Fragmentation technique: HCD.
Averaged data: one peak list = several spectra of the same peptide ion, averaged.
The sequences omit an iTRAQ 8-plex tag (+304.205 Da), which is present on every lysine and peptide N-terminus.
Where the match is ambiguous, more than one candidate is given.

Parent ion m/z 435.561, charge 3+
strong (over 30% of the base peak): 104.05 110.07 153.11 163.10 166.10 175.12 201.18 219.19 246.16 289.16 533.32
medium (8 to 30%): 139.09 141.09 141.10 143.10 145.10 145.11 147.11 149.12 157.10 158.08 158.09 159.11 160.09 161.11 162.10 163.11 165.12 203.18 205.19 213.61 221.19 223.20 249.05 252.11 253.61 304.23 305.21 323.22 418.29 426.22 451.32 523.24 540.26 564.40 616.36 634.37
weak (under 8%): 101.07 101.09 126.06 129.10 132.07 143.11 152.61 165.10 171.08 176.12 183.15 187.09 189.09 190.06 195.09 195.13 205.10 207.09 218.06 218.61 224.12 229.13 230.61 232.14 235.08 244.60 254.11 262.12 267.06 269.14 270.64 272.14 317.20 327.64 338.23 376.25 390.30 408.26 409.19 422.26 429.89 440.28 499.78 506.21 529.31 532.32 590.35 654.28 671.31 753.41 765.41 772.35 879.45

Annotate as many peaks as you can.
imm M 104.05, imm H 110.07, y1-NH3 158.09, y1 175.12, y4-NH3^2 205.10, y4^2 213.61, y2 232.14, internal HGG 252.11, y5-NH3^2 262.12, y5^2 270.64, y3-NH3 272.14, y3 289.16, tag ion 305.21, y6-NH3^2 327.64, a1 390.30, y4-NH3 409.19, b1 418.29, y4 426.22, p-NH3^3 429.89, y5-NH3 523.24, b2 533.32, y5 540.26, b3-H2O 616.36, b3 634.37, y6-NH3 654.28, y6 671.31, b4 765.41, y7 772.35, b5 879.45

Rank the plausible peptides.
LDTMNHGGR (0.99)